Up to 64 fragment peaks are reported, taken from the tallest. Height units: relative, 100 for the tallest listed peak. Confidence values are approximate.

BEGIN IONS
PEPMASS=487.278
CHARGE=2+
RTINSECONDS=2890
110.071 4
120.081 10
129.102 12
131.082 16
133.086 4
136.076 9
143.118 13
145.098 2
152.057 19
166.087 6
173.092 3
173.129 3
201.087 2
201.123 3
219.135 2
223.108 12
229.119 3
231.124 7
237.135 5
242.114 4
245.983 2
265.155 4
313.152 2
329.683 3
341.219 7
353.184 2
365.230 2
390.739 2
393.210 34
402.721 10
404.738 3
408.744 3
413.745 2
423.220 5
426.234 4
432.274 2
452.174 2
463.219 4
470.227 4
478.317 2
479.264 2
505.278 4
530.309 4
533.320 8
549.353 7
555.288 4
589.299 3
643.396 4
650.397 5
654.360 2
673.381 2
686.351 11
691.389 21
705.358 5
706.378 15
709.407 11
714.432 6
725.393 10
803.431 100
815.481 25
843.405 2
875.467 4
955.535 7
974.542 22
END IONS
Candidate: SATALKHVF
Posterior probability: 99%
Elemental formula: C45H72N12O12
Calculated monoisotopic mass: 972.5393 Da
Cleavages seen: 6 of 8
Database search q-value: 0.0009
Protein: Dedicator of cytokinesis protein 10 (DOCK10, Q96BY6)
Location: 1531-1539
Organism: Homo sapiens
Peak labels: 815.481 = y7 | 691.389 = b7-H2O | 131.082 = a2 | 709.407 = b7 | 120.081 = imm(F) | 714.432 = y6 | 166.087 = y1 | 265.155 = y2 | 530.309 = y4 | 426.234 = b5-H2O | 242.114 = b3-H2O | 110.071 = imm(H) | 643.396 = y5 | 404.738 = b8^2+ | 365.230 = int KHV | 313.152 = b4-H2O | 478.317 = int LKHV

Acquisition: Material from Homo sapiens was analysed. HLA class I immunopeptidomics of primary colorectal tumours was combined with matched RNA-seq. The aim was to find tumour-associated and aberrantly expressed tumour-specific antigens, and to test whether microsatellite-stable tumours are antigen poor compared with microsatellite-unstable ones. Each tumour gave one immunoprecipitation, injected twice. Sample conditions: material: primary tumor tissue (colon); clinical group: colorectal signet ring cell carcinoma; extract: HLA class I peptides (W6/32 immunoprecipitation). Take into account that no protease digestion was applied to these peptides. Which instrument? Orbitrap Ascend.